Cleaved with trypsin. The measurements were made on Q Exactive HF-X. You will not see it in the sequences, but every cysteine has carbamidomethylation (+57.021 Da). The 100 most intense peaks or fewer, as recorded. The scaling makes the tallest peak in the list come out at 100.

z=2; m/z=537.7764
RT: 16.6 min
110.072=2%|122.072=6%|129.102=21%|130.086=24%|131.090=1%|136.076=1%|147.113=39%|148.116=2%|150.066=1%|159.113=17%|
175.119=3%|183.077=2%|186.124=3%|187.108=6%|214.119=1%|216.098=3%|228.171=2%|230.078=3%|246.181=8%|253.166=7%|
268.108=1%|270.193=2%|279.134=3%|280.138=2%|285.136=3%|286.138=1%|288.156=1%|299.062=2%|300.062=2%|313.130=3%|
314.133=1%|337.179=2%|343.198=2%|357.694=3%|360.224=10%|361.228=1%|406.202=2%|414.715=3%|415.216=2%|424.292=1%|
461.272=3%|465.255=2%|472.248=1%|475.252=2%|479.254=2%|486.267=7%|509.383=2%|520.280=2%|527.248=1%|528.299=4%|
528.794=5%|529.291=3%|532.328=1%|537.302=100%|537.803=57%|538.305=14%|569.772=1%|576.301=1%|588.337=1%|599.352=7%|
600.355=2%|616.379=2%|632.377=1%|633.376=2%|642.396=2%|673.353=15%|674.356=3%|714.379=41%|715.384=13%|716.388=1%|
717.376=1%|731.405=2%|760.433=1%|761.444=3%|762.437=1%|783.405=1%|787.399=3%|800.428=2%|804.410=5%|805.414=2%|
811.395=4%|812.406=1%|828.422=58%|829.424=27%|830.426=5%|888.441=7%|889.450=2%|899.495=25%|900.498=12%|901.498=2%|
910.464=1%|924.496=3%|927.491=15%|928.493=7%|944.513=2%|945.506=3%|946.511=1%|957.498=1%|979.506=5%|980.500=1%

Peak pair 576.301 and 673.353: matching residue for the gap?
The step is 97.052; proline (P) has residue mass 97.053 and matches it.

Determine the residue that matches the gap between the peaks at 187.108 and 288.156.
The peaks are 101.048 apart, matching threonine (T) with residue mass 101.048.

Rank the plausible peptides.
SVTNPDGSGIK (0.99)

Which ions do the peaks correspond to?
- 147.11: y1
- 461.27: y5
- 576.30: y6
- 673.35: y7
- 337.18: y7^2
- 787.40: y8
- 888.44: y9
- 187.11: b2
- 288.16: b3
- 129.10: y1-H2O
- 130.09: y1-NH3
- 159.11: a2
- 527.25: internal PDGSGI
- 131.09: y1-NH3+i
- 148.12: y1+i
- 674.36: y7+i
- 889.45: y9+i

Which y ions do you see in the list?
y1, y5, y6, y7, y8 and y9.

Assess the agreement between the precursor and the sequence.
The calculated m/z is 537.7749, so the error is +2.7 ppm.

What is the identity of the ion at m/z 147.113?
Peak m/z 147.113 -> y1: the last residue (K), charge 1+.

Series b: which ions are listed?
b2 and b3.